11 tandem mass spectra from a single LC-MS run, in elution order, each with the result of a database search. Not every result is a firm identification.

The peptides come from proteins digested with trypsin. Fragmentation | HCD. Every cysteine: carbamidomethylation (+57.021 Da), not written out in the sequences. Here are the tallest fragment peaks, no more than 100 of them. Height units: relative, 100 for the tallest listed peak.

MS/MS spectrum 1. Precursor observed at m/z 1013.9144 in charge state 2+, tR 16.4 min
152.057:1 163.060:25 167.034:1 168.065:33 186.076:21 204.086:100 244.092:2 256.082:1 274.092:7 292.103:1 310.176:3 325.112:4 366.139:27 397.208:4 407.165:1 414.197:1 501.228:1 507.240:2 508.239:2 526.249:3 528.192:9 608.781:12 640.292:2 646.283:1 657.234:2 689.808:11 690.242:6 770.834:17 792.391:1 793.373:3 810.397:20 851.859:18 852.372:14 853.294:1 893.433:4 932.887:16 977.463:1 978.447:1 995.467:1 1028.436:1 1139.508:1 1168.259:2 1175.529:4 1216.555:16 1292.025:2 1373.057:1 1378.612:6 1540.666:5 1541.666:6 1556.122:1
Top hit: GINESYK with an N-glycan of about 1216 Da, composition not settled - very likely
Matched peaks: {"168.065": "ox HexNAc-2H2O", "186.076": "ox HexNAc-H2O", "204.086": "ox HexNAc", "244.092": "int(NE)", "310.176": "y2", "366.139": "ox HexHexNAc", "397.208": "y3", "414.197": "b4", "501.228": "b5", "507.240": "Y1++", "508.239": "y4-H2O", "526.249": "y4", "528.192": "ox Hex2HexNAc", "608.781": "Y2++", "640.292": "y5", "646.283": "b6-H2O", "689.808": "Y3++", "770.834": "Y4++", "810.397": "Y0", "851.859": "Y5++", "1216.555": "Y2", "1378.612": "Y3", "1540.666": "Y4", "1541.666": "Y4 iso1"}

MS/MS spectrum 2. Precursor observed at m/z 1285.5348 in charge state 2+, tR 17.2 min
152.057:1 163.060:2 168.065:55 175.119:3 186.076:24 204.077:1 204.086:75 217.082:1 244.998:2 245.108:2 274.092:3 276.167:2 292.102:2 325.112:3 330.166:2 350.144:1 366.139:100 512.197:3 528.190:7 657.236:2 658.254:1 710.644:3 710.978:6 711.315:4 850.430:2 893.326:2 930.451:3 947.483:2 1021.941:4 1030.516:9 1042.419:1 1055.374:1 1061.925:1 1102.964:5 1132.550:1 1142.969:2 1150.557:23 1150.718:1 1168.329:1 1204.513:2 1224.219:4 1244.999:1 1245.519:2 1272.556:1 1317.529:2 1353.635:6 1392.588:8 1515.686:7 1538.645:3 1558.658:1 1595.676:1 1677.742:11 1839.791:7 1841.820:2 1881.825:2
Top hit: SELVNETR, glycosylated (about 1623 Da of glycan, composition uncertain) - very likely
Matched peaks: {"168.065": "ox HexNAc-2H2O", "175.119": "y1", "186.076": "ox HexNAc-H2O", "204.086": "ox HexNAc", "217.082": "b2", "276.167": "y2", "330.166": "b3", "366.139": "ox HexHexNAc", "528.190": "ox Hex2HexNAc", "947.483": "Y0", "1150.557": "Y1", "1353.635": "Y2", "1515.686": "Y3", "1677.742": "Y4", "1839.791": "Y5"}

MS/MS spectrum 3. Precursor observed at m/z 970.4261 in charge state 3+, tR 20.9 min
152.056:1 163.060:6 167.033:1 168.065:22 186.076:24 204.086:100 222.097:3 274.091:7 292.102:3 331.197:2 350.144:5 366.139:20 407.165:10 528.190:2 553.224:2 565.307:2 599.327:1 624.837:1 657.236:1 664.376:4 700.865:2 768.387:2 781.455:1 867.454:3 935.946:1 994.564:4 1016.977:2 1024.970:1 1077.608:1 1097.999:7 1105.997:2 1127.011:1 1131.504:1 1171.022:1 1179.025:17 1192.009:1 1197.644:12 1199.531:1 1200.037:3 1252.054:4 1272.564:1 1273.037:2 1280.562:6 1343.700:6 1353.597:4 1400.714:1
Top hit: NVTLHVPSK with an N-glycan of about 1915 Da, composition not settled - very likely
Matched peaks: {"168.065": "ox HexNAc-2H2O", "186.076": "ox HexNAc-H2O", "204.086": "ox HexNAc", "331.197": "y3", "366.139": "ox HexHexNAc", "528.190": "ox Hex2HexNAc", "565.307": "b5", "599.327": "Y1++", "664.376": "b6", "700.865": "Y2++", "781.455": "y7", "994.564": "Y0", "1197.644": "Y1", "1343.700": "Y1+Fuc", "1400.714": "Y2"}

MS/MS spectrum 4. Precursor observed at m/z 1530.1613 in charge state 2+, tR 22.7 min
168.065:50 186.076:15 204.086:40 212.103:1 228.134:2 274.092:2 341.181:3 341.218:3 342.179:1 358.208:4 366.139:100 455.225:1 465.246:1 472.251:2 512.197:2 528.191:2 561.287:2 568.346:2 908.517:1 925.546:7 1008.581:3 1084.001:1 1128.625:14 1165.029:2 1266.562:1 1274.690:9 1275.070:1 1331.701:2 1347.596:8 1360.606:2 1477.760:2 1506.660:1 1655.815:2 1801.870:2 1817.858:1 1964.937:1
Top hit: LLNINPN[+2133.7717]K - very likely
Formula: C123H207N17O71
Monoisotopic mass: 3058.3110 Da
Intensity explained: 90%
Matched peaks: {"168.065": "ox HexNAc-2H2O", "186.076": "ox HexNAc-H2O", "204.086": "ox HexNAc", "212.103": "int(NP)", "228.134": "int(LN)", "341.181": "y3-NH3", "341.218": "b3", "342.179": "int(NIN)", "358.208": "y3", "366.139": "ox HexHexNAc", "455.225": "y4-NH3", "472.251": "y4", "512.197": "ox HexHexNAcFuc", "528.191": "ox Hex2HexNAc", "568.346": "b5", "925.546": "Y0", "1128.625": "Y1", "1274.690": "Y1+Fuc", "1331.701": "Y2", "1477.760": "Y2+Fuc", "1655.815": "Y4", "1817.858": "Y5"}

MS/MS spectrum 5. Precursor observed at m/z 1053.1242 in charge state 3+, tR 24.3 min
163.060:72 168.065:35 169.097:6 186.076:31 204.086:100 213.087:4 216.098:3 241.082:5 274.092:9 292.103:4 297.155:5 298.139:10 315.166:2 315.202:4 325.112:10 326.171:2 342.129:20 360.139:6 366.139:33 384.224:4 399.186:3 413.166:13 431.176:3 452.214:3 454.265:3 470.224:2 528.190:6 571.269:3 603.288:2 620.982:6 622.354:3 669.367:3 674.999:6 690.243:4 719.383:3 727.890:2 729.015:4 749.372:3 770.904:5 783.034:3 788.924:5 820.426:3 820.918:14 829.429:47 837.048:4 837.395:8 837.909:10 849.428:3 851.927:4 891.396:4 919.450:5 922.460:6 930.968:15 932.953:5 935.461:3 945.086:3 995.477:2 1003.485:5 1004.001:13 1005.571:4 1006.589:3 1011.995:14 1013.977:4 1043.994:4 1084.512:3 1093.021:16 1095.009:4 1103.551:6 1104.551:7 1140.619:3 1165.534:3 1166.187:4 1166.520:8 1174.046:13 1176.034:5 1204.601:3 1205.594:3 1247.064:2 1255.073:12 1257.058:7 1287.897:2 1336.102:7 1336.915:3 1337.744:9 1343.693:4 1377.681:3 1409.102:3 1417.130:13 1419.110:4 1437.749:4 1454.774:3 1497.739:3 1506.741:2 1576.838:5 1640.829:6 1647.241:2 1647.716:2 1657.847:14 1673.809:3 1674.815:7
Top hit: unknown

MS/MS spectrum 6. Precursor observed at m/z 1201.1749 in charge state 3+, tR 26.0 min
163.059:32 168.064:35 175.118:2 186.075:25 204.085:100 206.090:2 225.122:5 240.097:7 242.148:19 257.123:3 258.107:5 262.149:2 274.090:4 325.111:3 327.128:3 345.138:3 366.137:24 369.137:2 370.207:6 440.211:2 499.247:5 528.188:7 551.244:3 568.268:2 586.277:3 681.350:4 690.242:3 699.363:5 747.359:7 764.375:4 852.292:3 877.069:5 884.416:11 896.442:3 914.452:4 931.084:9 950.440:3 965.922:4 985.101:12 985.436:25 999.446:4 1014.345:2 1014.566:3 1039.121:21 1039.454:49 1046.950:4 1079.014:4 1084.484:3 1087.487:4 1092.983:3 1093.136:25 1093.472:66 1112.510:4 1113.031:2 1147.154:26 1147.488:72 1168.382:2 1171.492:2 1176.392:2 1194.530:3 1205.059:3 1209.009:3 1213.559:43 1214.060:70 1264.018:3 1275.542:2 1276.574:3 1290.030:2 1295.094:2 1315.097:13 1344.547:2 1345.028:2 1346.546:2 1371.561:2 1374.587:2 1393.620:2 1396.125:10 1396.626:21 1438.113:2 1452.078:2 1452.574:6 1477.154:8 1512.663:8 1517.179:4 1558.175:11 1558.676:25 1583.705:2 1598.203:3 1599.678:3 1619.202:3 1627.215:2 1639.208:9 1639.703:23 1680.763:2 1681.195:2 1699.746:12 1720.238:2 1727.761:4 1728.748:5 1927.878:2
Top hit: unassigned

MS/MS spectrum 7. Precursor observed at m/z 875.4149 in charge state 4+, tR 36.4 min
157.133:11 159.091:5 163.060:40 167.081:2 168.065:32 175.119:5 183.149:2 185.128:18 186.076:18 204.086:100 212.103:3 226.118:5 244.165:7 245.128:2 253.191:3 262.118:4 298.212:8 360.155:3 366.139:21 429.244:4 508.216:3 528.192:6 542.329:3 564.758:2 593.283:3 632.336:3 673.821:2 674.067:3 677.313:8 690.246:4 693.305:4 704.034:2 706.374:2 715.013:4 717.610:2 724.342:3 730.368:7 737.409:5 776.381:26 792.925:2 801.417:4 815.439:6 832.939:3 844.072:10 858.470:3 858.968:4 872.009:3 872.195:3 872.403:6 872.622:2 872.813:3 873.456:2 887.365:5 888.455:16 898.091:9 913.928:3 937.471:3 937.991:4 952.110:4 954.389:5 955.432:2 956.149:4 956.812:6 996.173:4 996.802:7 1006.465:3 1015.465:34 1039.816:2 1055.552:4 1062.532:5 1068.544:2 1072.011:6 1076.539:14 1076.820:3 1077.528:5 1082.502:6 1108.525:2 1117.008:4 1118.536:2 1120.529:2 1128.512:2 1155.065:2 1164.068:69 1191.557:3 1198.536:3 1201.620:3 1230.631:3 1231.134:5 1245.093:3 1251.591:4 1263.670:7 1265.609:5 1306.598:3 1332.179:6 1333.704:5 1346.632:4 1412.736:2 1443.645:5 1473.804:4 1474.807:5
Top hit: FNPNISWQPIPVHTVPITEDR carrying about 1038 Da of N-glycan of unsettled composition - very likely
Matched peaks: {"159.091": "imm. W", "168.065": "ox HexNAc-2H2O", "175.119": "y1", "186.076": "ox HexNAc-H2O", "204.086": "ox HexNAc", "262.118": "b2", "366.139": "ox HexHexNAc", "528.192": "ox Hex2HexNAc", "632.336": "y11++", "730.368": "y6", "737.409": "y13++", "792.925": "y14-NH3++", "888.455": "Y1+++", "937.991": "y16++", "956.149": "Y2+++", "1230.631": "Y0++", "1231.134": "Y0++ iso1", "1263.670": "y11", "1332.179": "Y1++", "1473.804": "y13", "1474.807": "y13 iso1"}

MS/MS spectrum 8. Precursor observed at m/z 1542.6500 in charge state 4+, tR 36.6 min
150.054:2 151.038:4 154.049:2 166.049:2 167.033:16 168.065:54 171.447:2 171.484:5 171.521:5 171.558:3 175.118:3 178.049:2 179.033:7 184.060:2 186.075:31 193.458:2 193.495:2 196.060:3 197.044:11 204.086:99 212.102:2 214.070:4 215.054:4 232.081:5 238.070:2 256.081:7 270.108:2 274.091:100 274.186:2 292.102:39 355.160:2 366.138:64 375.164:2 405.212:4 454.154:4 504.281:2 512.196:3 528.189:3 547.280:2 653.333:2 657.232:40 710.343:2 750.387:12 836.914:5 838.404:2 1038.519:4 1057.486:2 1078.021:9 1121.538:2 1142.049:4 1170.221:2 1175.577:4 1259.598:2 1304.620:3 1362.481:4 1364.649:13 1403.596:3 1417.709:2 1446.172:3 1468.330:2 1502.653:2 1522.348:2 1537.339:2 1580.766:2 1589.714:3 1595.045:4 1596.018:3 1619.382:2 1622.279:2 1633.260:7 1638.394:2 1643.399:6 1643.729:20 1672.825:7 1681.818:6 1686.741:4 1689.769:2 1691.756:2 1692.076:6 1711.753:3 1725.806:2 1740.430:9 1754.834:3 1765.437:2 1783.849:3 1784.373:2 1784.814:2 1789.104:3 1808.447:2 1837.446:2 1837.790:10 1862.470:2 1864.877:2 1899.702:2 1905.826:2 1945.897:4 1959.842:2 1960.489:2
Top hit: YIQVVYLHNNN[+3007.0580]ISVVGSSDFCPPGHNTK as its M+1 isotope - very likely
Formula: C255H397N47O126S
Monoisotopic mass: 6165.5823 Da
Intensity explained: 61%
Matched peaks: {"168.065": "ox HexNAc-2H2O", "186.075": "ox HexNAc-H2O", "204.086": "ox HexNAc", "274.091": "ox NeuAc-H2O", "292.102": "ox NeuAc", "366.138": "ox HexHexNAc", "405.212": "b3", "504.281": "b4", "512.196": "ox HexHexNAcFuc", "528.189": "ox Hex2HexNAc", "653.333": "y6", "657.232": "ox HexHexNAcNeuAc", "750.387": "y7", "1057.486": "y9", "1121.538": "Y1+++", "1170.221": "Y1+Fuc+++", "1403.596": "y13", "1502.653": "y14", "1754.834": "Y1+Fuc++", "1783.849": "y17-H2O", "1784.814": "y17-NH3"}

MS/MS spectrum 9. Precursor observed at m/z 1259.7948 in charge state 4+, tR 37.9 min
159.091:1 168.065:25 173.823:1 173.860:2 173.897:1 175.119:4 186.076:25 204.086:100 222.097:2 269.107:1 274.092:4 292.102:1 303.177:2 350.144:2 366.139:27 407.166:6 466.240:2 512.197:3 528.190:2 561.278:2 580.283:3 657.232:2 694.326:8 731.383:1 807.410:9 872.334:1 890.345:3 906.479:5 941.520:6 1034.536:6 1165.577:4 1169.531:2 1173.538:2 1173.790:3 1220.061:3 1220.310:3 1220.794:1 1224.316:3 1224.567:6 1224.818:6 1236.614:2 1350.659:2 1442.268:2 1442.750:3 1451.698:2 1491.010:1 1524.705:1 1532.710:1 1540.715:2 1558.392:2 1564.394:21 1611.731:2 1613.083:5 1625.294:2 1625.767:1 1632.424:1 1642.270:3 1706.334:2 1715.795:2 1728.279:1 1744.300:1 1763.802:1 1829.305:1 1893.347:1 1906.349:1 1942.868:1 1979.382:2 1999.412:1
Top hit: no peptide assigned

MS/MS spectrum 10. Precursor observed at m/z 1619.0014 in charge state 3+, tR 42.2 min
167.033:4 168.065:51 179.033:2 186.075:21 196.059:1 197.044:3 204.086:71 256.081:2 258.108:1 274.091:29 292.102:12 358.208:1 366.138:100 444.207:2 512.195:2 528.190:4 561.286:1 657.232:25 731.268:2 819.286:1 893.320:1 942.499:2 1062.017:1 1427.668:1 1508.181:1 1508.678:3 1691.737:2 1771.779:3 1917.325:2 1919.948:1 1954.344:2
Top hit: unknown

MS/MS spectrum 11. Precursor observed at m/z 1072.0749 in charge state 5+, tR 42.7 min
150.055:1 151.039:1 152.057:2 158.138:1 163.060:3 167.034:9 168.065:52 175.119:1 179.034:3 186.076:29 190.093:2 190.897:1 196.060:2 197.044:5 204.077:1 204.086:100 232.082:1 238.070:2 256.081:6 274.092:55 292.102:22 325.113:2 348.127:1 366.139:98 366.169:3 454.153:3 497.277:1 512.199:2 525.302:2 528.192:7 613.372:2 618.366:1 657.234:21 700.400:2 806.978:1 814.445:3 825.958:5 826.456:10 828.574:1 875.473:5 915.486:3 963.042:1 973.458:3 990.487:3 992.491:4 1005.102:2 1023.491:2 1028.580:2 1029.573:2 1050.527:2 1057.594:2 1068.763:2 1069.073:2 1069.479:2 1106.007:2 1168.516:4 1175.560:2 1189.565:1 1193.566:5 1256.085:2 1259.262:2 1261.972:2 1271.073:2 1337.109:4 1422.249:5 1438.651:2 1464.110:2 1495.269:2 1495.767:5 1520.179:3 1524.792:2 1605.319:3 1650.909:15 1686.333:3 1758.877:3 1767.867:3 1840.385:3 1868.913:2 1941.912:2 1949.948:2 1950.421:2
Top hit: SN[+2715.9626]YTPITNVPPEVTVLTNSPVELR - very likely
Formula: C221H359N37O114
Monoisotopic mass: 5355.3432 Da
Intensity explained: 77%
Matched peaks: {"168.065": "ox HexNAc-2H2O", "175.119": "y1", "186.076": "ox HexNAc-H2O", "204.086": "ox HexNAc", "274.092": "ox NeuAc-H2O", "292.102": "ox NeuAc", "366.139": "ox HexHexNAc", "512.199": "ox HexHexNAcFuc", "525.302": "int(PITNV)", "528.192": "ox Hex2HexNAc", "613.372": "y5", "657.234": "ox HexHexNAcNeuAc", "700.400": "y6", "814.445": "y7", "825.958": "y15++", "826.456": "y15++ iso1", "915.486": "y8", "973.458": "b9-NH3", "990.487": "b9", "1028.580": "y9", "1422.249": "Y1++", "1495.269": "Y1+Fuc++", "1495.767": "b14-H2O", "1650.909": "y15"}